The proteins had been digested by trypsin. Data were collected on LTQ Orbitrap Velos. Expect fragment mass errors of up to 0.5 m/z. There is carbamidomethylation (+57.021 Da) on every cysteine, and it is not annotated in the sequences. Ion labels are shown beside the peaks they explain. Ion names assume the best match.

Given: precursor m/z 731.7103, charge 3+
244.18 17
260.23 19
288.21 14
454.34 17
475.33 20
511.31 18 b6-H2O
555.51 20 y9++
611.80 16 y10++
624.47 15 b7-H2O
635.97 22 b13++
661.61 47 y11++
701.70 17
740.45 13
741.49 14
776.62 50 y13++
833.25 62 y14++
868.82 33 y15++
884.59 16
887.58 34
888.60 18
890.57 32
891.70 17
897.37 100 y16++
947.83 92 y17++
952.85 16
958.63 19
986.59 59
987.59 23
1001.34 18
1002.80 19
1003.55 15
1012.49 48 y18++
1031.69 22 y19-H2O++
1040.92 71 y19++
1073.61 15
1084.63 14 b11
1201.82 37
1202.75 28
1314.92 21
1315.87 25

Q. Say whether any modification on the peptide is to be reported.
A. No, none to report.

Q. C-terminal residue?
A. Arginine (R)

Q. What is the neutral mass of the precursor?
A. Applying (m/z − 1.00728) × 3 yields 2192.109 Da.

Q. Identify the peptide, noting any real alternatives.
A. IGETGALMVVIGECTYRPAR [firm, 99%]